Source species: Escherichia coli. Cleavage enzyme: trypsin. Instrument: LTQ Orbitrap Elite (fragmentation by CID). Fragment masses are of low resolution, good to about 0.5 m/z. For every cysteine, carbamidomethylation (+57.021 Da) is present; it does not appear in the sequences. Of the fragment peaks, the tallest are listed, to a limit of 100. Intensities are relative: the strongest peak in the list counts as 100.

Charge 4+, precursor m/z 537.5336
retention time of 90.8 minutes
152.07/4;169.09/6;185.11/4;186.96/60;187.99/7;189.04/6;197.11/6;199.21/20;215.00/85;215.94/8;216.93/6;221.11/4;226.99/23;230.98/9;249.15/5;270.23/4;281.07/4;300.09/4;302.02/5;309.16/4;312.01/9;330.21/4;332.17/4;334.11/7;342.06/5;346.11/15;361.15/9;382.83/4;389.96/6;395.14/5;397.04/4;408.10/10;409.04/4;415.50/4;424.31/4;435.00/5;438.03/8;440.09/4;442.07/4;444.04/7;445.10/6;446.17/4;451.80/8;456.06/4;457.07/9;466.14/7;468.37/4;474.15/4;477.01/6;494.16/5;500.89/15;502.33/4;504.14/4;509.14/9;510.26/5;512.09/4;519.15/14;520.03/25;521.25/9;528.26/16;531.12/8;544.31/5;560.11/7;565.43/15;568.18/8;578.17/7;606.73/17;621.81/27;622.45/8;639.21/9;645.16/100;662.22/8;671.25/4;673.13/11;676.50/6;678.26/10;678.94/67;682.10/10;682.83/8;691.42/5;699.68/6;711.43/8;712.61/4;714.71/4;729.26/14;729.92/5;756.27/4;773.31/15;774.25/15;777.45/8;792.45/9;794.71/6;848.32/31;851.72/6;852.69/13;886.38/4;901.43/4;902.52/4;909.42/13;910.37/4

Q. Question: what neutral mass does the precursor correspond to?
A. 2146.105 Da = 4 × (m/z − 1.00728).

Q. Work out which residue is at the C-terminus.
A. K, that is, lysine.

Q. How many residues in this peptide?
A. It contains 19 residues.

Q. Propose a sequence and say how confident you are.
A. LTDDDMTIIEGKRDQLVGK
ID confidence: very high, 99%

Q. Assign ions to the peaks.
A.
mz,ion
544.31,y5
621.81,y11^2
678.26,y12^2
729.26,y13^2
909.42,y16^2
645.16,y17^3
215.00,b2
792.45,b7
186.96,a2
500.89,y9^2 or b9-H2O^2
565.43,y10^2 or b10-H2O^2